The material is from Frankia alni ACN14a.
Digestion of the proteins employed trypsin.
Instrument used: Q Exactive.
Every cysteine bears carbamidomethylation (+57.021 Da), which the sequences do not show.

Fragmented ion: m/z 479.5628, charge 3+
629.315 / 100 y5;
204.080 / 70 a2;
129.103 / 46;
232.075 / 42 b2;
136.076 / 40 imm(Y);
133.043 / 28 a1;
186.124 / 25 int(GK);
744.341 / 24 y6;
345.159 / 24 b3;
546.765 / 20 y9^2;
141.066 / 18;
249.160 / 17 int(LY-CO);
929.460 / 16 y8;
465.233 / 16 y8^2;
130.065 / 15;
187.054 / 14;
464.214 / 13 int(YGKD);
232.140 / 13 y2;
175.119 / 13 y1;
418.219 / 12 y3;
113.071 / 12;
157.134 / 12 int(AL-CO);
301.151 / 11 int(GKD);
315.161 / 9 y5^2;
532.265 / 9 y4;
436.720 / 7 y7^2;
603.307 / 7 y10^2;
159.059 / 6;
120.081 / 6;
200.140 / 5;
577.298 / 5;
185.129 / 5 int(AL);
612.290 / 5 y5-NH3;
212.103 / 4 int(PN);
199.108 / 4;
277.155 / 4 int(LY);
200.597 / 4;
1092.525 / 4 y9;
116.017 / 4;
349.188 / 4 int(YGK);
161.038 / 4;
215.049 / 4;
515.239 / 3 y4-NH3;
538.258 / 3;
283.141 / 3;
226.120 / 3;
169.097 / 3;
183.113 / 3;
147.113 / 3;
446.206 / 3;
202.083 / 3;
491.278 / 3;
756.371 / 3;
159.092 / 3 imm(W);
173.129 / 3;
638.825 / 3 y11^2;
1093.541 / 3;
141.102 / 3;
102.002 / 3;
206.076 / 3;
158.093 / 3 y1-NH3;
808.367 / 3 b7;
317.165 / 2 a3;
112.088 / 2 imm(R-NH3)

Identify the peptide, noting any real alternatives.
CALYGKDPNWGR (confidence 99%)

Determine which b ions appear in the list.
b2, b3 and b7.

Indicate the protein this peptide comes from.
Arginine biosynthesis bifunctional protein ArgJ (argJ, Q0RFA7), residues 296 to 307.